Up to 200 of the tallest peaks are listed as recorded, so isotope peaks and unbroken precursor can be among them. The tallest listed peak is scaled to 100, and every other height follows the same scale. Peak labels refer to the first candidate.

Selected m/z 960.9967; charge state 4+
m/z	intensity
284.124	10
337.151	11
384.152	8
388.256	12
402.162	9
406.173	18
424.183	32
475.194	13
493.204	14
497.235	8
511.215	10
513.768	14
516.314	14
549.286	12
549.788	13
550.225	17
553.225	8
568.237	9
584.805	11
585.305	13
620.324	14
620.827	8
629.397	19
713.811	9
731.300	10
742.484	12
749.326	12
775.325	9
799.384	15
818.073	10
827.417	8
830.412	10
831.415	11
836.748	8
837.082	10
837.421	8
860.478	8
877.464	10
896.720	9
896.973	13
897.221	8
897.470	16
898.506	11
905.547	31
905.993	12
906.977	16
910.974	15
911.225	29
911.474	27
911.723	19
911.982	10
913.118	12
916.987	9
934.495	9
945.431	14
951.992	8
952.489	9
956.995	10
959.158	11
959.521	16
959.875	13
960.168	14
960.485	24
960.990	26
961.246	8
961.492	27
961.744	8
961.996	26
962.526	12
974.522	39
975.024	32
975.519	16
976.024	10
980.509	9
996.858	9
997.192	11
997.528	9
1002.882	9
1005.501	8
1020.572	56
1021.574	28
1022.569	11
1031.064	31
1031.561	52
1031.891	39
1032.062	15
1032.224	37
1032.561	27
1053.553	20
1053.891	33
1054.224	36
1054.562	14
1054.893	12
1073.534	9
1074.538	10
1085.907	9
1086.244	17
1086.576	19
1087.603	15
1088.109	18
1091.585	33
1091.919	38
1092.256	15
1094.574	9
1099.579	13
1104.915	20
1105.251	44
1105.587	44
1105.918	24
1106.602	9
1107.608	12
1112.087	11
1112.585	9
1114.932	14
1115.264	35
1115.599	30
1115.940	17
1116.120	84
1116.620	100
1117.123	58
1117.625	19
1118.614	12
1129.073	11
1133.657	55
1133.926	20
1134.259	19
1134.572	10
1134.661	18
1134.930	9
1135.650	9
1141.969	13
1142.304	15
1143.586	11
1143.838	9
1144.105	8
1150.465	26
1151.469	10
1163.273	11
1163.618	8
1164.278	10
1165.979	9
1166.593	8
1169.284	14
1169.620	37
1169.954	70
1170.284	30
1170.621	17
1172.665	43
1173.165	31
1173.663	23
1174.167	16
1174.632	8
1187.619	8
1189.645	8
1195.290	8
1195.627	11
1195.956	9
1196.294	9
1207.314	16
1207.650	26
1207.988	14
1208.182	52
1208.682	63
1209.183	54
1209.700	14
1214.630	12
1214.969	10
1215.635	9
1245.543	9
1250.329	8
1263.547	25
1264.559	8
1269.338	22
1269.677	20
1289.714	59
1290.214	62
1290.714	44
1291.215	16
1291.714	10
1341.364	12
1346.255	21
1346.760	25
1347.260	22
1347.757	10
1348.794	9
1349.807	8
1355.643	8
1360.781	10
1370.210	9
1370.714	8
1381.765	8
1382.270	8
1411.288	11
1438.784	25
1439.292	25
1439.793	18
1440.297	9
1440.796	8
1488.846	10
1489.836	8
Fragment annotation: 388.256 (y3+ +QLK) | 516.314 (y4+ +Q) | 629.397 (y5+ +L) | 742.484 (y6+ +L) | 905.547 (y7+ +Y) | 1020.572 (y8+ +D) | 1133.657 (y9+ +I) | 1360.781 (y11+ +NI) | 1488.846 (y13+ +GA) | 905.993 (y16++ +ANH) | 974.522 (y17++ +H) | 1031.064 (y18++ +I) | 1087.603 (y19++ +L) | 1116.120 (y20++ +G) | 1172.665 (y21++ +L) | 1208.182 (y22++ +A) | 1289.714 (y23++ +Y) | 1346.255 (y24++ +L) | 1381.765 (y25++ +A) | 1438.784 (y27++ +GG) | 1031.561 (y29+++ +SE) | 1085.907 (y30+++ +Y) | 1104.915 (y31+++ +G) | 1133.926 (y32+++ +S) | 1195.290 (y34+++ +PS) | 896.720 (y34++++) | 910.974 (y35++++ +G) | 1150.465 (b13+) | 1263.547 (b14+ +L) | 897.470 (y16-NH3++) | 1107.608 (y20-NH3++) | 337.151 (b4-H2O+) | 424.183 (b5-H2O+) | 511.215 (b6-H2O+) | 568.237 (b7-H2O+) | 731.300 (b8-H2O+) | 1245.543 (b14-H2O+) | 960.990 (precursor++++) | 896.973 (y34++++ iso1) | 897.221 (y34++++ iso2) | 911.225 (y35++++ iso1) | 911.474 (y35++++ iso2) | 911.723 (y35++++ iso3) | 961.246 (precursor++++ iso1) | 961.492 (precursor++++ iso2) | 961.744 (precursor++++ iso3) | 975.024 (y17++ iso1) | 975.519 (y17++ iso2) | 976.024 (y17++ iso3) | 1021.574 (y8+ iso1) | 1022.569 (y8+ iso2) | 1031.891 (y29+++ iso1) | 1032.224 (y29+++ iso2) | 1032.561 (y29+++ iso3) | 1086.244 (y30+++ iso1) | 1086.576 (y30+++ iso2) | 1088.109 (y19++ iso1) | 1105.251 (y31+++ iso1) | 1105.587 (y31+++ iso2) | 1105.918 (y31+++ iso3) | 1116.620 (y20++ iso1) | 1117.123 (y20++ iso2) | 1117.625 (y20++ iso3) | 1134.259 (y32+++ iso1) | 1151.469 (b13+ iso1) | 1173.165 (y21++ iso1) | 1173.663 (y21++ iso2) | 1174.167 (y21++ iso3) | 1195.627 (y34+++ iso1) | 1195.956 (y34+++ iso2) | 1196.294 (y34+++ iso3) | 1208.682 (y22++ iso1) | 1209.183 (y22++ iso2) | 1264.559 (b14+ iso1) | 1290.214 (y23++ iso1) | 1290.714 (y23++ iso2) | 1291.215 (y23++ iso3) | 1346.760 (y24++ iso1) | 1347.260 (y24++ iso2) | 1347.757 (y24++ iso3) | 1382.270 (y25++ iso1) | 1439.292 (y27++ iso1) | 1439.793 (y27++ iso2) | 1440.297 (y27++ iso3) | 1489.836 (y13+ iso1)
Putative peptide: EAGPSSGYSEGGALYALGLIHANHGANIIDYLLQQLK
Confidence in the match: 0.99
Elemental formula: C172H266N46O54
Mass error: +2.5 ppm
Matched intensity: 57%
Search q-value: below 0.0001
Protein's organism: Drosophila melanogaster
Neutral mass: 3839.958 Da
Order not fixed by the main ion series: E1-A2, P4-S5, S9-E10, A22-H24, G25-A26, N27-I28, Q35-K37

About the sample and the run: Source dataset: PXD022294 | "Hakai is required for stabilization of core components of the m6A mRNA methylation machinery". Derived from Drosophila melanogaster. Recorded for this sample: strain: S2R+; material: cells; genotype: control knockdown (lacZ dsRNA). The sample was digested using trypsin. The peptide ions were fragmented by HCD; the mass spectrometer was Q Exactive Plus.